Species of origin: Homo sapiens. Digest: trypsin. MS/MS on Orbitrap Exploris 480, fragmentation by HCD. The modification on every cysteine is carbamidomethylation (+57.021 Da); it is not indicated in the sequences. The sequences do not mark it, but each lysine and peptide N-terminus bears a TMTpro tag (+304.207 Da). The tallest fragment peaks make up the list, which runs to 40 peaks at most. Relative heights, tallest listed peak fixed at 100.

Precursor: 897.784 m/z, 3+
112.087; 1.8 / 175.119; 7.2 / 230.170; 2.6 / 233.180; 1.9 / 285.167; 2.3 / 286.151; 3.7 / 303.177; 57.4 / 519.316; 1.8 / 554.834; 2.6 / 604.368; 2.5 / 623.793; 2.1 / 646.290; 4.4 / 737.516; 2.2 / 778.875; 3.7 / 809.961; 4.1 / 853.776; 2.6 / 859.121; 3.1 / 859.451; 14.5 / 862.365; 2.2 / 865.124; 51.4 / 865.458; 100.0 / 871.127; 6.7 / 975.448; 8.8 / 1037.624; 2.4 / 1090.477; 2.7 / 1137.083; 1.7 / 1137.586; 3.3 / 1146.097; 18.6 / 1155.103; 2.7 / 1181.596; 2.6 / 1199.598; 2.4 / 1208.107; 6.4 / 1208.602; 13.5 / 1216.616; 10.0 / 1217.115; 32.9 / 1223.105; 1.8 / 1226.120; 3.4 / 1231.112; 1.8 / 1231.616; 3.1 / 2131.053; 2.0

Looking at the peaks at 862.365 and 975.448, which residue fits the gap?
Spacing 113.083 -> leucine or isoleucine (L/I), residue mass 113.084.

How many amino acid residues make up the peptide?
Residue count: 18.

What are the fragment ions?
175.119: y1, 303.177: y2, 646.290: y5, 862.365: y7, 975.448: y8, 1090.477: y9, 623.793: y10++, 737.516: b1, 1037.624: b4, 519.316: b4++, 554.834: b5++, 604.368: b6++, 285.167: y2-H2O, 286.151: y2-NH3, 778.875: y14-H3PO4++, 809.961: b10-H3PO4++, 1146.097: b16-H3PO4++, 865.124: p-H3PO4+++, 112.087: imm R-NH3, 865.458: p-H3PO4+++ isotope

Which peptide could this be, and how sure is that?
KGNEAVAS[+79.9663]RDLSENNDQR
Chance of being right: 0.99
Also possible: none close

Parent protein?
Golgi membrane protein 1 (GOLM1, Q8NBJ4), residues 180 to 197.

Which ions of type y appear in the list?
y1, y2, y5, y7, y8, y9 and y10.

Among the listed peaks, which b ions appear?
b1, b4, b5 and b6.